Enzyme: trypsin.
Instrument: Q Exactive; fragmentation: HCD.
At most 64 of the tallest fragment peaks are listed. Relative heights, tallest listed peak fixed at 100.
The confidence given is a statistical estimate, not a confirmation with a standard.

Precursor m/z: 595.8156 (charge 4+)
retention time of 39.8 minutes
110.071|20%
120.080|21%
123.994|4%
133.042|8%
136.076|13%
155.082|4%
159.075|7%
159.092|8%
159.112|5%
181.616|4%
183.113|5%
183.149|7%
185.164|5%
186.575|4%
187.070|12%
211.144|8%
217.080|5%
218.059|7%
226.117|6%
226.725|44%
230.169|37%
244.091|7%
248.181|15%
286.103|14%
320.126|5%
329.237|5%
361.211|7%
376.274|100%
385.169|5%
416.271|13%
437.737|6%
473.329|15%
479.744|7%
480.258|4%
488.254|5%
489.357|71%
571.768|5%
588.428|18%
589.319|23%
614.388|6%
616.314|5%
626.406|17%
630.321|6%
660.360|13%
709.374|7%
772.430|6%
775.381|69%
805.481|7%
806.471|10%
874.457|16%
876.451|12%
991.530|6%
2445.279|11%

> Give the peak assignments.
{"y1 +K(tmt)": 376.274, "y2 +I": 489.357, "y3 +V": 588.428, "y5 +GC(cam)": 805.481, "y7 +GE": 991.530, "b1 +(tmt)-M": 361.211, "b3 +LD": 589.319, "b4 +A": 660.360, "b5 +D": 775.381, "b6 +V": 874.457, "int DA-CO": 159.075, "int DA": 187.070, "int TD": 217.080, "int GC(cam)": 218.059, "int GEG": 244.091, "immonium C(cam)": 133.042, "whole tag": 230.169}

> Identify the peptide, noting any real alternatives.
(tmt)-MLDADVTDSVIGEGC(cam)VIK(tmt)
Est. probability: 99%